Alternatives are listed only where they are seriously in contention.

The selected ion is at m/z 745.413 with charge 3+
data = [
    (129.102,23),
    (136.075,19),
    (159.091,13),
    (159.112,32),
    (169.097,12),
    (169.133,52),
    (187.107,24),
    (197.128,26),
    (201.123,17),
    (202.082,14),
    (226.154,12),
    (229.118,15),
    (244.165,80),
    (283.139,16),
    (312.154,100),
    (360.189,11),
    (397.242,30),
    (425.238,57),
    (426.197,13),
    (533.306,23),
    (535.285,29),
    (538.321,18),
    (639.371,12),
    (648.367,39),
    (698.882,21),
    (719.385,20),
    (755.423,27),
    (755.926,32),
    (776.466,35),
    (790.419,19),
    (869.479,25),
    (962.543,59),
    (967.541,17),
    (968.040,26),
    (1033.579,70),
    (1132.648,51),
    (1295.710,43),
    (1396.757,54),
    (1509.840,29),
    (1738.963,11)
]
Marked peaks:
244.165 y2
535.285 y5
648.367 y6
776.466 y7
962.543 y8
1033.579 y9
1132.648 y10
1295.710 y11
1396.757 y12
698.882 y12++
1509.840 y13
755.423 y13++
869.479 y15++
967.541 y17++
187.107 b2
129.102 y1-H2O
226.154 y2-H2O
169.097 b2-H2O
283.139 b3-H2O
159.112 a2
169.133 int(PV-CO)
197.128 int(PV)
201.123 int(IS)
202.082 int(SN)
229.118 int(DI)
312.154 int(PVD)
425.238 int(PVDI)
426.197 int(NPVD)
538.321 int(PVDIL)
639.371 int(PVDILT)
136.075 immonium Y
159.091 immonium W
755.926 y13++ isotope
968.040 y17++ isotope
Best hit: VSNPVDILTYVAWKISGFPK, probability 99%
Mods: none | Molecular formula: C107H164N24O28 | Calculated mass: 2233.2147 Da | Intensity explained: 91%

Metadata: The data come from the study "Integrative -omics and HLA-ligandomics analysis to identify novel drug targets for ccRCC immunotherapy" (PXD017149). The sample was obtained from Homo sapiens. The sample: material: tumor tissue; clinical group: clear cell renal cell carcinoma; extract: HLA class II peptides (Tü39 and L243 immunoprecipitation). The peptides were analyzed without enzymatic digestion. These are HCD spectra acquired on LTQ Orbitrap.